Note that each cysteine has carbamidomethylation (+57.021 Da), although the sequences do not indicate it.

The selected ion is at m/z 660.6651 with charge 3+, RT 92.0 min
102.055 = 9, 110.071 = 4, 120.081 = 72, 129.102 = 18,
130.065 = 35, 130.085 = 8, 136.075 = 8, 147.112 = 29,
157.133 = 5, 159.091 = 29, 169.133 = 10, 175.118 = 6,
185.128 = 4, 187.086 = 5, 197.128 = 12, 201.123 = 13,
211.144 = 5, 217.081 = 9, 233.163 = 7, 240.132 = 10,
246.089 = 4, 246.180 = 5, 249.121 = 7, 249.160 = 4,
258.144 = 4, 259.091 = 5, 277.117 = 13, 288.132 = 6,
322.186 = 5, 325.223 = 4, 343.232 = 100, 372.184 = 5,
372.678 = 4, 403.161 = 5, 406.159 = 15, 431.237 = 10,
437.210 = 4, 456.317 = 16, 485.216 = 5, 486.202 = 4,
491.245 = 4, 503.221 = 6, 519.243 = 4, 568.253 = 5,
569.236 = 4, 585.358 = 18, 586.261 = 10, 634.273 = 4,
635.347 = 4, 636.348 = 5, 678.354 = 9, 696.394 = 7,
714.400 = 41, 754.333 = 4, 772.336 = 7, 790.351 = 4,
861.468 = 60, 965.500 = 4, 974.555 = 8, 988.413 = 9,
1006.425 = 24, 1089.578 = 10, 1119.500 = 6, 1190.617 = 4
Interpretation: EKNMTWTDIFEEIPVK
Estimated probability: 0.99
Elemental formula: C90H138N20O28S
Calculated monoisotopic mass: 1978.9710 Da
Precursor error: +1.2 ppm
Backbone bonds with an ion: 13 of 15
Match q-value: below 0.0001
Measured neutral mass: 1978.973 Da
Residues whose order the peaks leave open: E1-K2, T5-W6
Peak labels:
102.055 = 9 a1+, 110.071 = 4 none, 120.081 = 72 imm F, 129.102 = 18 y1-H2O+,
130.065 = 35 none, 130.085 = 8 y1-NH3+, 136.075 = 8 none, 147.112 = 29 y1+,
157.133 = 5 none, 159.091 = 29 imm W, 169.133 = 10 internal PV-CO, 175.118 = 6 none,
185.128 = 4 none, 187.086 = 5 none, 197.128 = 12 internal PV, 201.123 = 13 none,
211.144 = 5 internal IP, 217.081 = 9 internal TD, 233.163 = 7 none, 240.132 = 10 b2-H2O+,
246.089 = 4 internal NM, 246.180 = 5 y2+, 249.121 = 7 internal FE-CO, 249.160 = 4 none,
258.144 = 4 b2+, 259.091 = 5 internal EE, 277.117 = 13 internal FE, 288.132 = 6 internal TW,
322.186 = 5 none, 325.223 = 4 y3-H2O+, 343.232 = 100 y3+, 372.184 = 5 b3+,
372.678 = 4 none, 403.161 = 5 internal WTD, 406.159 = 15 internal FEE, 431.237 = 10 y7++,
437.210 = 4 none, 456.317 = 16 y4+, 485.216 = 5 b4-H2O+, 486.202 = 4 b4-NH3+,
491.245 = 4 none, 503.221 = 6 b4+, 519.243 = 4 internal IFEE, 568.253 = 5 none,
569.236 = 4 none, 585.358 = 18 y5+, 586.261 = 10 b5-H2O+, 634.273 = 4 none,
635.347 = 4 none, 636.348 = 5 none, 678.354 = 9 none, 696.394 = 7 y6-H2O+,
714.400 = 41 y6+, 754.333 = 4 none, 772.336 = 7 b6-H2O+, 790.351 = 4 b6+,
861.468 = 60 y7+, 965.500 = 4 none, 974.555 = 8 y8+, 988.413 = 9 b8-H2O+,
1006.425 = 24 b8+, 1089.578 = 10 y9+, 1119.500 = 6 b9+, 1190.617 = 4 y10+

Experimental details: Source species: Marchantia polymorpha. The sample: run type: fraction series; material: thallus with rhizoids; pooled conditions: Tak-1, Tak-2, Mpfer-1, Mpmri-1; extract: strong cation exchange fractionation; fraction: SCX fraction 8. The digest was prepared with trypsin. Precursors were fragmented using HCD; instrument: Q Exactive Plus.